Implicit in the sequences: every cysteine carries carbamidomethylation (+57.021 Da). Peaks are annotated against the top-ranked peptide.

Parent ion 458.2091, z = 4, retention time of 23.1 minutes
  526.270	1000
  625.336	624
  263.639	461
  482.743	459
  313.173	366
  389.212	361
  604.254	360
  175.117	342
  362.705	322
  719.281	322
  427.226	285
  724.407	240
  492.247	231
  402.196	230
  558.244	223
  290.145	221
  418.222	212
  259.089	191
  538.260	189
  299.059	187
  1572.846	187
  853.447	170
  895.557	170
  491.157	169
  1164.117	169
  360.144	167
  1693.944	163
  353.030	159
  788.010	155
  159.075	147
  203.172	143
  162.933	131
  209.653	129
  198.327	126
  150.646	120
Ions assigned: {"y1": 175.117, "y2": 290.145, "y3": 389.212, "y4": 526.270, "y4(2+)": 263.639, "y5": 625.336, "y5(2+)": 313.173, "y6": 724.407, "y6(2+)": 362.705, "y7": 853.447, "y7(2+)": 427.226, "b2": 159.075, "b4": 402.196, "b6": 604.254, "b7": 719.281, "b7(2+)": 360.144, "y7-18(2+)": 418.222, "y8-18(2+)": 482.743, "internal EE": 259.089}
Ranking:
  SAKDSDDEEEVVHVDR (99%)
Modifications: none
Elemental formula: C73H116N22O33
Explained intensity: 71%
Protein: Syntaxin-1B (STX1B, P61266)
Position in protein: 10-25
Protein's organism: Homo sapiens
Residues whose order the peaks leave open: S1-A2, K3-D4, S5-D6

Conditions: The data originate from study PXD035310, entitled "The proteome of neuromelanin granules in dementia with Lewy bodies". The specimen is from Homo sapiens. enzyme=trypsin. Fragmentation by HCD; spectra measured on Orbitrap Fusion Lumos.